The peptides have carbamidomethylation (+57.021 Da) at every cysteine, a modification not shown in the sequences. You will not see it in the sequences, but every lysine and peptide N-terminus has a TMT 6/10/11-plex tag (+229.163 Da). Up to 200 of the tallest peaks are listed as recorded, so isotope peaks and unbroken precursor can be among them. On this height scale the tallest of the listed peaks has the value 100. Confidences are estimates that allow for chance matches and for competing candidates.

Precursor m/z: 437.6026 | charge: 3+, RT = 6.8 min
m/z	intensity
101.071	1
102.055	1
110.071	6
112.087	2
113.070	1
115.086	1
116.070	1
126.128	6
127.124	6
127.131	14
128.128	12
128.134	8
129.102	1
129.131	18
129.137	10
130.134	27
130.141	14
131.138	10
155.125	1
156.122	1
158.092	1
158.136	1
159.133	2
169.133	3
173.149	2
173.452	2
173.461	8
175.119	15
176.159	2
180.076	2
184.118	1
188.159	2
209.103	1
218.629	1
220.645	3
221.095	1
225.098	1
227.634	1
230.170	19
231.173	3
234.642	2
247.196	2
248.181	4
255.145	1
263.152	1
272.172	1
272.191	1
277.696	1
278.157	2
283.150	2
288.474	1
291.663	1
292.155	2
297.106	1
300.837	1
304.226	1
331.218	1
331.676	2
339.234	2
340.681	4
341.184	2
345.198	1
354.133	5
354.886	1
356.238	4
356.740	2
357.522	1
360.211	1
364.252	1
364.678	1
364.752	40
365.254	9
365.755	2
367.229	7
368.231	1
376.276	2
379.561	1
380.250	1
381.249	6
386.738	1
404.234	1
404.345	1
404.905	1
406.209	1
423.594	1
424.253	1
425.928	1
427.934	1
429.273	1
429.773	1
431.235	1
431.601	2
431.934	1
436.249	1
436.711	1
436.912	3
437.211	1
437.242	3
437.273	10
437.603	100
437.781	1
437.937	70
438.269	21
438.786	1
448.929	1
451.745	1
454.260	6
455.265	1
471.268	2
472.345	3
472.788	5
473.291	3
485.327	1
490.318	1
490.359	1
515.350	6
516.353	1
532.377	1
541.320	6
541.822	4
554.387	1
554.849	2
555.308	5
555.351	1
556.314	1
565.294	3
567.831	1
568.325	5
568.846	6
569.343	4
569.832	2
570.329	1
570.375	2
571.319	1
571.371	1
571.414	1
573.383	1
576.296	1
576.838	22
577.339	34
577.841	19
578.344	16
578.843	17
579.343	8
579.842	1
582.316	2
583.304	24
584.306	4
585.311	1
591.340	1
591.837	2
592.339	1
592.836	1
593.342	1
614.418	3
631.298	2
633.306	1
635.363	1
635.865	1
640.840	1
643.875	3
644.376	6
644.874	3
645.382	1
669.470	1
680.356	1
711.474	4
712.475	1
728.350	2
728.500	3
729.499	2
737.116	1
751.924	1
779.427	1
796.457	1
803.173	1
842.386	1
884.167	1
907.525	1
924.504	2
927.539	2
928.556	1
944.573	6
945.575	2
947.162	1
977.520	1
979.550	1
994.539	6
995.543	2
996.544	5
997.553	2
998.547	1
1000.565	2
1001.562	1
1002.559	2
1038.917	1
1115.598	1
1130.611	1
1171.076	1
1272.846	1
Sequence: HSEPVKR
ID confidence: 98%
Elemental formula: C52[13C]8H101N15[15N]2O15; Calculated mass: 1309.7872 Da; Precursor mass error: -0.9 ppm; Cleavages seen: 6 of 6; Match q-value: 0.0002; Protein's organism: Homo sapiens; Observed mass: 1309.786 Da; Stretches of unproven order: none
Matched peaks: imm E 102.055 | imm H 110.071 | imm R-NH3 112.087 | reporter ion 126.128 | reporter ion 127.124 | reporter ion 127.131 | reporter ion 128.128 | reporter ion 128.134 | reporter ion 129.131 | reporter ion 129.137 | reporter ion 130.134 | reporter ion 130.141 | reporter ion 131.138 | y1-NH3 158.092 | y1 175.119 | b1²⁺ 184.118 | b2-H2O²⁺ 218.629 | b2²⁺ 227.634 | intact tag 230.170 | intact tag+i 231.173 | b3-H2O²⁺ 283.150 | b3²⁺ 292.155 | b4-H2O²⁺ 331.676 | a1 339.234 | b4²⁺ 340.681 | b4²⁺+i 341.184 | y4-NH3²⁺ 356.238 | y4-NH3²⁺+i 356.740 | y4²⁺ 364.752 | y4²⁺+i 365.254 | y4²⁺+2i 365.755 | b1 367.229 | b1+i 368.231 | y5²⁺ 429.273 | precursor-H2O³⁺ 431.601 | precursor-H2O³⁺+i 431.934 | precursor³⁺ 437.603 | precursor³⁺+i 437.937 | precursor³⁺+2i 438.269 | b2 454.260 | b2+i 455.265 | y6²⁺ 472.788 | y6²⁺+i 473.291 | y2-NH3 515.350 | y2-NH3+i 516.353 | y2 532.377 | internal PVK 554.387 | a3 555.308 | a3+i 556.314 | b3-H2O 565.294 | b6²⁺ 568.846 | b6²⁺+i 569.343 | b3 583.304 | b3+i 584.306 | b3+2i 585.311 | y3-NH3 614.418 | b4 680.356 | y4-NH3 711.474 | y4-NH3+i 712.475 | y4 728.500 | y4+i 729.499 | b5 779.427 | y6-NH3 927.539 | y6 944.573 | y6+i 945.575
Further peaks fit a co-eluting peptide: THGGPCAQPR, 3+, precursor 437.23. Ions: y2 272.172 | y4 471.268 | b4 582.316 | y5 631.298 | y6 728.350

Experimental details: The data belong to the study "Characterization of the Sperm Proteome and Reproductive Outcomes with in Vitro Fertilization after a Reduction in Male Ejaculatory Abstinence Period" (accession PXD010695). Species of origin: Homo sapiens. Sample details: material: sperm from semen; clinical group: normal. Proteins were subjected to digestion with trypsin. Measured on Orbitrap Fusion (HCD).